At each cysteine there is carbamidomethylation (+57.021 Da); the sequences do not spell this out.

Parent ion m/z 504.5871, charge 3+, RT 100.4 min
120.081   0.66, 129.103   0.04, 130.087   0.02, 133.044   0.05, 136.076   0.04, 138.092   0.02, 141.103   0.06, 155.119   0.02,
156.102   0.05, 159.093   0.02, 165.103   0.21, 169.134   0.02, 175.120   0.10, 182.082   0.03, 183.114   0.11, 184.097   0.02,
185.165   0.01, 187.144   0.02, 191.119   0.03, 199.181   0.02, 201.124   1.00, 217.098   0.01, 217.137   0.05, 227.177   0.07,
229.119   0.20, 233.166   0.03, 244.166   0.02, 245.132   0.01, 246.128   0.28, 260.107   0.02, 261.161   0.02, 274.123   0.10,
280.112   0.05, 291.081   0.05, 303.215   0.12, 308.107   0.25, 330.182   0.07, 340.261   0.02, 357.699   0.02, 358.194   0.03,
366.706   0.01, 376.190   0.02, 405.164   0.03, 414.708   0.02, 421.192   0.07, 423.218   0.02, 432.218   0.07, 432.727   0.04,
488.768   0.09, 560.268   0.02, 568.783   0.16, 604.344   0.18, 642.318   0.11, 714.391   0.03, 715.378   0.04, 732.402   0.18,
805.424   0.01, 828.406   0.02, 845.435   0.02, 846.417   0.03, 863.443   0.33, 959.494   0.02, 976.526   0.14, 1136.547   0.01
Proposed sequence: DLFCIMQTAEKR (0.99)
Molecular formula: C64H106N18O20S2; Precursor mass error: +8.1 ppm; Explained intensity: 79%; Bonds covered: 8 of 11; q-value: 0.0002; Observed mass: 1510.739 Da; Residues the ladder does not order: D1-L2, T8-E10
Annotation: {"F immonium": 120.081, "C(cam) immonium": 133.044, "y1": 175.120, "a2": 201.124, "internal-IM-CO": 217.137, "b2": 229.119, "internal-LF-CO": 233.166, "internal-IM": 245.132, "internal-CI-CO": 246.128, "internal-MQ": 260.107, "internal-LF": 261.161, "internal-CI": 274.123, "internal-FC-CO": 280.112, "y2": 303.215, "internal-FC": 308.107, "y6-H2O++": 357.699, "y6-NH3++": 358.194, "y6++": 366.706, "b3": 376.190, "internal-CIM": 405.164, "internal-LFC": 421.192, "y7-H2O++": 423.218, "y8++": 488.768, "y9-NH3++": 560.268, "y9++": 568.783, "y5": 604.344, "y10++": 642.318, "y6-H2O": 714.391, "y6-NH3": 715.378, "y6": 732.402, "y7-H2O": 845.435, "y7-NH3": 846.417, "y7": 863.443, "y8-NH3": 959.494, "y8": 976.526}

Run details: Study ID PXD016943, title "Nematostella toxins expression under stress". Species sampled: Nematostella vectensis. Sample conditions: material: whole polyps (3 females pooled); strain: North Carolina population; treatment: control (20 °C, normal conditions). The digestion used trypsin. MS2 spectra: HCD, acquired on Q Exactive.